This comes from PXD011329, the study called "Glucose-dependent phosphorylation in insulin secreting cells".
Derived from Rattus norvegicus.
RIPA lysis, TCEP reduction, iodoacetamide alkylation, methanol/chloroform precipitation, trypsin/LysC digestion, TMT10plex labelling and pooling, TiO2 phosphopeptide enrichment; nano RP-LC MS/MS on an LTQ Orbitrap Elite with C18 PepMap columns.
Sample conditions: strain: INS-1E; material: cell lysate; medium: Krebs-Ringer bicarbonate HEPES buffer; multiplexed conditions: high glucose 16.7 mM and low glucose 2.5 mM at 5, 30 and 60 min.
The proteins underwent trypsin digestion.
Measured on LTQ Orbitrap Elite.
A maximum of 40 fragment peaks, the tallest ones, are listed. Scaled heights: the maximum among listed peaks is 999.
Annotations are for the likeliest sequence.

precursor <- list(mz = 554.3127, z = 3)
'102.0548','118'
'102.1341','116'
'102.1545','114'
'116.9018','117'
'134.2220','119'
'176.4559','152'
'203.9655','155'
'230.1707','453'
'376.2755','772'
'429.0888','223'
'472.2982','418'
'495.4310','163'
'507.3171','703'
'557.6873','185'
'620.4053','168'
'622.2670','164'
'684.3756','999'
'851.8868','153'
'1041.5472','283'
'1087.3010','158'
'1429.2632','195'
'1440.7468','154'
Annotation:
376.2755: y1
507.3171: y2
620.4053: y3
472.2982: b2
684.3756: b4
1041.5472: b7
102.0548: immonium E
230.1707: whole tag
Likeliest peptide: [TMT6plex]-ELPDLEDLMK[TMT6plex] (high)
Modifications: a TMT 6/10/11-plex tag on the N-terminus and a TMT 6/10/11-plex tag on K10
Chemical formula: C68[13C]8H127N13[15N]2O23S
Monoisotopic mass: 1659.9159 Da
Intensity explained: 64%
Backbone bonds with an ion: 5 of 9
Precursor neutral mass: 1659.916 Da
Residues whose order the peaks leave open: E1-L2, P3-D4, L5-D7